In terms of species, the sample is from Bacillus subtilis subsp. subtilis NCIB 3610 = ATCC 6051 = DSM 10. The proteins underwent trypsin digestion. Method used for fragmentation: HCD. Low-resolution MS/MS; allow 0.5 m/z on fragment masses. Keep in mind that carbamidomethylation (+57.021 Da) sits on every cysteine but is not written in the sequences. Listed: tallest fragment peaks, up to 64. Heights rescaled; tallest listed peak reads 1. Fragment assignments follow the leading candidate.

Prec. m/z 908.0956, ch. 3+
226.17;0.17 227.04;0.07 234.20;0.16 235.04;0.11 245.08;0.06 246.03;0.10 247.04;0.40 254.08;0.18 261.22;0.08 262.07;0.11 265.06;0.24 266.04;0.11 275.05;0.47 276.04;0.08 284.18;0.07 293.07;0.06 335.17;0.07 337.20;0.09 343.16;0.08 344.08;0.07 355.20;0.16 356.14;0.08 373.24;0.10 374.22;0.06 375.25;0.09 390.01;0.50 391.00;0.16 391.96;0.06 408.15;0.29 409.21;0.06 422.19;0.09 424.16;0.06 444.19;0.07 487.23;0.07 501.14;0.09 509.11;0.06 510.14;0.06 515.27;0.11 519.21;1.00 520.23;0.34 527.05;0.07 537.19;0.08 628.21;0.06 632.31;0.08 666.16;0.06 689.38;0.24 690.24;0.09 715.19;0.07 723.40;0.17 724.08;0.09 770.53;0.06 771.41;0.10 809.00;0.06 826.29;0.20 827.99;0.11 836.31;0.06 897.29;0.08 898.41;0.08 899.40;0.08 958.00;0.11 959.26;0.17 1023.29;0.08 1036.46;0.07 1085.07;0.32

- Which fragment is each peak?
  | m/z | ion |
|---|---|
| 234.20 | y2 |
| 335.17 | y3 |
| 422.19 | y4 |
| 519.21 | y5 |
| 632.31 | y6 |
| 689.38 | y7 |
| 826.29 | y8 |
| 897.29 | y9 |
| 958.00 | y18^2+ |
| 293.07 | b2 |
| 408.15 | b3 |
| 275.05 | b2-H2O |
| 390.01 | b3-H2O |
| 537.19 | b4-H2O |
| 265.06 | a2 |
| 391.00 | b3-H2O M+1 |
| 409.21 | b3 M+1 |
| 520.23 | y5 M+1 |
| 690.24 | y7 M+1 |

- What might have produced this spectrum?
  EYDFPGVTCISVNDEVAHGIPSTSK - 99%

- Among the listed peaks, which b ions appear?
  b2 and b3.